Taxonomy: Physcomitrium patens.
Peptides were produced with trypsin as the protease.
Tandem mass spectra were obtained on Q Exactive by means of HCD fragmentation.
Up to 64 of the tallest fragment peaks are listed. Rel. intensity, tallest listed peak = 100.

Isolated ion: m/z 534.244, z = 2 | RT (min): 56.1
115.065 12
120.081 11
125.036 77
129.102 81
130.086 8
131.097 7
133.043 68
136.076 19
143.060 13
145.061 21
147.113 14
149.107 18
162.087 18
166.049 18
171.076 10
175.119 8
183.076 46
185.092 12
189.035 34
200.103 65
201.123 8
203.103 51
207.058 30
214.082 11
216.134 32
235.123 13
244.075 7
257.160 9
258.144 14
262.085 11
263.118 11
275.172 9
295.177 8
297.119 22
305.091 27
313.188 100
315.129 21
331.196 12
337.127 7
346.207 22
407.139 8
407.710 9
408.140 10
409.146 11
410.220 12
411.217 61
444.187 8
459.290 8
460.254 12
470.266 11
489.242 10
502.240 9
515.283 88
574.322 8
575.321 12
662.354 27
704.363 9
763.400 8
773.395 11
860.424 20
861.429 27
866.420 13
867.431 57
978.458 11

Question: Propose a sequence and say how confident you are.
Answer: SGC[+57.0215]TFPSKPS
Confidence: 99%

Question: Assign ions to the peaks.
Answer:
y2 +PS: 203.103
y3 +K: 331.196
y5 +PS: 515.283
y5^2: 258.144
y6 +F: 662.354
y7 +T: 763.400
b2 +SG: 145.061
b3 +C[+57.0215]: 305.091
y2-H2O: 185.092
y3-H2O: 313.188
int FPSK: 460.254
imm(F): 120.081
imm(C(cam)): 133.043

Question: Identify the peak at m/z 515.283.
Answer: The identity of the m/z 515.283 peak is y5: the last 5 residues (PSKPS), charge 1+.

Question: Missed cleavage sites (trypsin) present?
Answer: Missed sites: 0.

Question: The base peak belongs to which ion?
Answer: m/z 313.188 represents y3-H2O, namely the last 3 residues (KPS), charge 1+ after loss of water.

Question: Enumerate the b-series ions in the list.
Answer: b2 and b3.